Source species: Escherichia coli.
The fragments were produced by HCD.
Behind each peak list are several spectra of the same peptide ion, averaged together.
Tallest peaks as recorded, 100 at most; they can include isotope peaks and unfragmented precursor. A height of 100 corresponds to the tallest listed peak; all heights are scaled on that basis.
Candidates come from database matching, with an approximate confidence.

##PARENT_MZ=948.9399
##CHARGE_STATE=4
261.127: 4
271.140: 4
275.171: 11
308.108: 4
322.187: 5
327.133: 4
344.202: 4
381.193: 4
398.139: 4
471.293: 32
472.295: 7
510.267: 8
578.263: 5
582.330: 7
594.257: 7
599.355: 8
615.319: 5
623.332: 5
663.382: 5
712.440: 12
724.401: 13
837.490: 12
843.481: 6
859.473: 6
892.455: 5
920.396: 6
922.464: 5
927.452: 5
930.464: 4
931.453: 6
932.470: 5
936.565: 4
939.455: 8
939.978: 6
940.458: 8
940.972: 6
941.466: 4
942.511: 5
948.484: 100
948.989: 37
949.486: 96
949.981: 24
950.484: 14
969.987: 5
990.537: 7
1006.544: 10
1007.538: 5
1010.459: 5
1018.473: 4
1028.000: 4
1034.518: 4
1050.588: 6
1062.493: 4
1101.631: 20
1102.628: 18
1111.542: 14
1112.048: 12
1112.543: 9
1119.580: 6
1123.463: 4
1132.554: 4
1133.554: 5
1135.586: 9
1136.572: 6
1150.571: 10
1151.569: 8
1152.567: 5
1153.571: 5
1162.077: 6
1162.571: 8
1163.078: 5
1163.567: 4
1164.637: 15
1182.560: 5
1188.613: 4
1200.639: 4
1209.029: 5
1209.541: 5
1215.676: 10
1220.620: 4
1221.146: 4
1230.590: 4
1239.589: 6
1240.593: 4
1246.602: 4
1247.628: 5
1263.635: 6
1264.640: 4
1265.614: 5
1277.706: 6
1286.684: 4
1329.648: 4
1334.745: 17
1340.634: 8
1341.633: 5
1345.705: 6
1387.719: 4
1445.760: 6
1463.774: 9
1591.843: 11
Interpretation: YSM[Oxidation]PVPMMNIIN[Deamidated]GGEHADNNVDIQEFM[Oxidation]IQPVGAK - 40%; YSMPVPMM[Oxidation]NIIN[Deamidated]GGEHADNNVDIQEFM[Oxidation]IQPVGAK - 15%; YSM[Oxidation]PVPMMNIINGGEHADNN[Deamidated]VDIQEFM[Oxidation]IQPVGAK - 10%; YSMPVPM[Oxidation]MNIIN[Deamidated]GGEHADNNVDIQEFM[Oxidation]IQPVGAK - 10%
The peaks do not settle the modification site.
Peak annotations (first sequence):
471.29 y5+
712.44 y7+
275.17 y3+
1006.54 y9+
1135.59 y10+
599.36 y6+
594.26 b5+
582.33 y6-NH3+
472.30 y5+ isotope
1136.57 y10+ isotope
859.47 y8+
1263.64 y11+
1007.54 y9+ isotope
623.33 y11-H2O++
1264.64 y11+ isotope
1132.55 y31+++
398.14 b3+
1246.60 y11-NH3+
1062.49 y19-H2O++